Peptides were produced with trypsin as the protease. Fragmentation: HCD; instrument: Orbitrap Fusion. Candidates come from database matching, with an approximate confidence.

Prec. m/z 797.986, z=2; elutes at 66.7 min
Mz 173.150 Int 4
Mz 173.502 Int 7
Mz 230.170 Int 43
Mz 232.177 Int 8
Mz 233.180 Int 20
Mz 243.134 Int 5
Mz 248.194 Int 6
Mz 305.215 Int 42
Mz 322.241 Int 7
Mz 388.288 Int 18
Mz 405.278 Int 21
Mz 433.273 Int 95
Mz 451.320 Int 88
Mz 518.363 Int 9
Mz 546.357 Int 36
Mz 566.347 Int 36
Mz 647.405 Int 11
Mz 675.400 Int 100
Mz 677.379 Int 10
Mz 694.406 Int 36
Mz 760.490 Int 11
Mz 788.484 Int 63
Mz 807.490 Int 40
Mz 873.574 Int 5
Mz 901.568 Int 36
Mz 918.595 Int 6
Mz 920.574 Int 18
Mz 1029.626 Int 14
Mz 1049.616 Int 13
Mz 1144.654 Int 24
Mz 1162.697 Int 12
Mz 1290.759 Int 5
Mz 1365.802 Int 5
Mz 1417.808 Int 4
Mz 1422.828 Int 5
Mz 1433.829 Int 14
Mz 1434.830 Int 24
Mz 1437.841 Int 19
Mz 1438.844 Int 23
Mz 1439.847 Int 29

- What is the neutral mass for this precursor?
  Neutral mass: 1593.957 Da; formula: (m/z − 1.00728) × 2.

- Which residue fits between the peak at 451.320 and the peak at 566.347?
  That is a gap of 115.027, so it matches aspartate (D) (residue mass 115.027).

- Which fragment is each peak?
  b3 675.400
b1 433.273
y1 451.320
b4 788.484
cleaved tag 305.215
y4 807.490
b2 546.357
y2 566.347
b5 901.568
y3 694.406
b7 1144.654
a1 405.278
y5 920.574
b6 1029.626
y6 1049.616
y7 1162.697
a3 647.405
a4 760.490
y3-NH3 677.379
a2 518.363
a5 873.574
int LE 243.134

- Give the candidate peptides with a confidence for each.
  {"(tmtpro)-QLEILQDK(tmtpro)": 0.99}

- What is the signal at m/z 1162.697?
  At m/z 1162.697 the ion is y7, which denotes the last 7 residues (LEILQDK), charge 1+.

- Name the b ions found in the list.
  b1, b2, b3, b4, b5, b6 and b7.

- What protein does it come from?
  Acid-sensing ion channel 1 (Asic1, P55926), residues 134 to 141.

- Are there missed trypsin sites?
  It has none.